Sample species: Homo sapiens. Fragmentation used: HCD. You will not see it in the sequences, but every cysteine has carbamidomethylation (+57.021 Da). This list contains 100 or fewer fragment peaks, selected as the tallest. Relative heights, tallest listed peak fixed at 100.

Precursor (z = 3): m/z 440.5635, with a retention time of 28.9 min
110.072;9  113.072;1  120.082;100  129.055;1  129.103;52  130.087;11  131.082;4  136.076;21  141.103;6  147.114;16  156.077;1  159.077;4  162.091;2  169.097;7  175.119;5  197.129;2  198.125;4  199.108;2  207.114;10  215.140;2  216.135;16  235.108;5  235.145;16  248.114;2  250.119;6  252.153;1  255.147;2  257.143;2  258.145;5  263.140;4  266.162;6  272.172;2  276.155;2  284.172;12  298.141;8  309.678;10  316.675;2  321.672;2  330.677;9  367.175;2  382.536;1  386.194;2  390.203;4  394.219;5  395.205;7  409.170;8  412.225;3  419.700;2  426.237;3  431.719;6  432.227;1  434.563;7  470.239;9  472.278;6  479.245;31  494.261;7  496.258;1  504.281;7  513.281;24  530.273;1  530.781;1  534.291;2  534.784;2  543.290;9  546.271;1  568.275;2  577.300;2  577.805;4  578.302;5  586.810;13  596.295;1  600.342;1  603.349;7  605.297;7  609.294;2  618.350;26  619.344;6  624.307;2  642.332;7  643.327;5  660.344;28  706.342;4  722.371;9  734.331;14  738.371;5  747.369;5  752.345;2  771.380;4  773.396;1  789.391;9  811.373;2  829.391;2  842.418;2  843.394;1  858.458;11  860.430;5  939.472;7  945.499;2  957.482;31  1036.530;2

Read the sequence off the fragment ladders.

The precursor ion (m/z 440.5635, charge 3+) has a neutral mass of 1318.669 Da.

Beginning at water plus a proton (19.018), read the y ions from the C-terminus:
y1 147.114: +128.096 = K
y2 284.172: +137.058 = H
y3 412.225: +128.053 = Q
y4 513.281: +101.056 = T
y6 789.391: +276.110 = a gap consistent with E + F
y7 860.430: +71.039 = A
y8 957.482: +97.052 = P
Difference between MH+ and the last y ion: 362.19 = a gap of unknown composition

Beginning at a proton (1.007), read the b ions from the N-terminus:
b2 235.108: +234.101 = a gap consistent with A + Y, or F + S, or H + P
b 660.344: +425.236 = a gap of unknown composition
b 1036.530: +376.186 = a gap of unknown composition
The gap from the last b ion to the whole peptide (MH+, less water) is 265.14, which corresponds to a gap consistent with H + K, or H + Q

The complement of y 957.482 lies 128.09 from b 235.108: K
The complement of y 789.391 lies 129.05 from b 660.344: E
The complement of y 513.281 lies 147.06 from b 660.344: F

Result: <gap 234.101>KPAEFTQHK, incomplete where a mass is shown.

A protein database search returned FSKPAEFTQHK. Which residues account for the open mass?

- FS: calculated 234.100, observed 234.101
The peptide's calculated mass is 1318.667 Da.

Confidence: 0.99
What each peak is: [(110.07, "imm. H"), (120.08, "imm. F"), (129.10, "y1-H2O"), (130.09, "y1-NH3"), (141.10, "int. PA-CO"), (147.11, "y1"), (169.10, "int. PA"), (198.13, "int. SK-H2O"), (207.11, "a2"), (216.14, "int. SK"), (235.11, "b2"), (257.14, "y4++"), (266.16, "y2-H2O"), (284.17, "y2"), (298.14, "int. PAE"), (321.67, "b6-H2O++"), (330.68, "b6++"), (367.18, "int. TQH"), (386.19, "y6-H2O++"), (394.22, "y3-H2O"), (395.21, "y6++"), (412.23, "y3"), (426.24, "int. KPAE"), (434.56, "parent-H2O+++"), (470.24, "y8-H2O++"), (479.25, "y8++"), (496.26, "y4-NH3"), (513.28, "y4"), (534.29, "y9-H2O++"), (534.78, "y9-NH3++"), (543.29, "y9++"), (577.81, "y10-H2O++"), (578.30, "y10-NH3++"), (586.81, "y10++"), (642.33, "b6-H2O"), (643.33, "y5-NH3"), (660.34, "b6"), (771.38, "y6-H2O"), (789.39, "y6"), (842.42, "y7-H2O"), (843.39, "y7-NH3"), (860.43, "y7"), (939.47, "y8-H2O"), (957.48, "y8"), (1036.53, "b9")]